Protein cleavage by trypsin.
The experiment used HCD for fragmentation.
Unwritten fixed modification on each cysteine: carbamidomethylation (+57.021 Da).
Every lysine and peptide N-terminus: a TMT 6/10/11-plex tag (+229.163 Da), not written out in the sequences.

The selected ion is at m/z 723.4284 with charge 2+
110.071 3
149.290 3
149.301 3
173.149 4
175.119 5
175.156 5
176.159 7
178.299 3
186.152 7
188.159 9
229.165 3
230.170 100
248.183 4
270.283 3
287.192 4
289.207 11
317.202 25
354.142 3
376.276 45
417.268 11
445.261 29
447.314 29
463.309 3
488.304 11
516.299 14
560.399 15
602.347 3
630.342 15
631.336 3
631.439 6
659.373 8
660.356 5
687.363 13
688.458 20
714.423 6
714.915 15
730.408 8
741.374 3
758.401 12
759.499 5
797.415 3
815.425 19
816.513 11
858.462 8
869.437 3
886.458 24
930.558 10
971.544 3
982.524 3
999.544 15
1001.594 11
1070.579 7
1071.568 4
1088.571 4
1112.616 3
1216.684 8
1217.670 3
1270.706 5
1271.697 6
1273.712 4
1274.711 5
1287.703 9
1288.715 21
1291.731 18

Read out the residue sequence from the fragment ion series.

Precursor neutral mass is 1444.842 Da (m/z 723.4284, charge state 2+).

Stepping through the y ions from the C-terminus, beginning from water plus a proton (19.018):
y1 376.276: +357.258 = K(+229.16)
y2 447.314: +71.038 = A
y3 560.399: +113.085 = L/I
y4 631.439: +71.040 = A
y5 688.458: +57.019 = G
y6 759.499: +71.041 = A
y7 816.513: +57.014 = G
y8 930.558: +114.045 = N
y9 1001.594: +71.036 = A
Mass difference, last y ion to MH+: 444.26 = a mass that would fit N + T, or Q + S, after taking off the terminal +229.16

The b series goes from the N-terminus, and its starting value is a proton (1.007):
b1 317.202: +316.195 = S with the terminal +229.16
b2 445.261: +128.059 = Q
b3 516.299: +71.038 = A
b4 630.342: +114.043 = N
b5 687.363: +57.021 = G
b6 758.401: +71.038 = A
b7 815.425: +57.024 = G
b8 886.458: +71.033 = A
b9 999.544: +113.086 = L/I
b10 1070.579: +71.035 = A
From the final b ion to the whole peptide (MH+ minus water): 357.26 = K(+229.16)

It matches SQANGAGALAK, which is 1444.840 Da by calculation. These steps cannot tell L from I.

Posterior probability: 0.99
Annotated peaks: [(230.170, "cleaved tag"), (289.207, "a1+"), (317.202, "b1+"), (376.276, "y1+"), (417.268, "a2+"), (445.261, "b2+"), (447.314, "y2+"), (488.304, "a3+"), (516.299, "b3+"), (560.399, "y3+"), (602.347, "a4+"), (630.342, "b4+"), (631.439, "y4+"), (687.363, "b5+"), (688.458, "y5+"), (714.423, "parent-H2O++"), (714.915, "parent-NH3++"), (730.408, "a6+"), (741.374, "b6-NH3+"), (758.401, "b6+"), (759.499, "y6+"), (797.415, "b7-H2O+"), (815.425, "b7+"), (816.513, "y7+"), (858.462, "a8+"), (869.437, "b8-NH3+"), (886.458, "b8+"), (930.558, "y8+"), (971.544, "a9+"), (982.524, "b9-NH3+"), (999.544, "b9+"), (1001.594, "y9+"), (1070.579, "b10+")]